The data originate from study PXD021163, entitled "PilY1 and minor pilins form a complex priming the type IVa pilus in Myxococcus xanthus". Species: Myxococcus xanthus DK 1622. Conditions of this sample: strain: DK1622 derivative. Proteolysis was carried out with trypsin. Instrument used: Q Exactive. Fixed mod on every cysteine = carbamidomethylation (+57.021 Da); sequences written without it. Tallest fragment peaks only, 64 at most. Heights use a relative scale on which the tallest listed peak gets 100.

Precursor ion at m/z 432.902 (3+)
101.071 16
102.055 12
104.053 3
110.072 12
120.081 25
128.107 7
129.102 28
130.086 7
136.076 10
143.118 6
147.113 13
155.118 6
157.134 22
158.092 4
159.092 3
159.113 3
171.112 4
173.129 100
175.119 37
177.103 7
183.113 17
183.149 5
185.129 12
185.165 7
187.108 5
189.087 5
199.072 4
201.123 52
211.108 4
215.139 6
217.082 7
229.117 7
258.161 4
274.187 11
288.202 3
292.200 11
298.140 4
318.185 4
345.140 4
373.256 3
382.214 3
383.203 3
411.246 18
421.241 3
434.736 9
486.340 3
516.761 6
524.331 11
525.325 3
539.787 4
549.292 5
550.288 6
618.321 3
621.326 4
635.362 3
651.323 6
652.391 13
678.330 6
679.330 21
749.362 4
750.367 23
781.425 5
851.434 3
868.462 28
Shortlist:
#1 TVEVSEQIHVR (99%)
Modified residues: none | Formula: C55H93N17O19 | Theoretical neutral mass: 1295.6834 Da | Share of listed intensity explained: 58% | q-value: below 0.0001 | Observed mass: 1295.684 Da | Order not fixed by the main ion series: T1-V2, E3-V4
Peak labels: immonium Q at 101.071 | immonium E at 102.055 | immonium H at 110.072 | y1-NH3 at 158.092 | internal VS-CO at 159.113 | a2 at 173.129 | y1 at 175.119 | b2-H2O at 183.113 | internal VS at 187.108 | internal SE-CO at 189.087 | internal SE-H2O at 199.072 | b2 at 201.123 | internal VE-H2O at 211.108 | internal SE at 217.082 | internal VE at 229.117 | y2 at 274.187 | y5-NH3++ at 318.185 | internal SEQ at 345.140 | y6-H2O++ at 382.214 | y3 at 411.246 | y7++ at 434.736 | y4 at 524.331 | y9-H2O++ at 539.787 | y5-NH3 at 635.362 | y5 at 652.391 | y6 at 781.425 | y7-NH3 at 851.434 | y7 at 868.462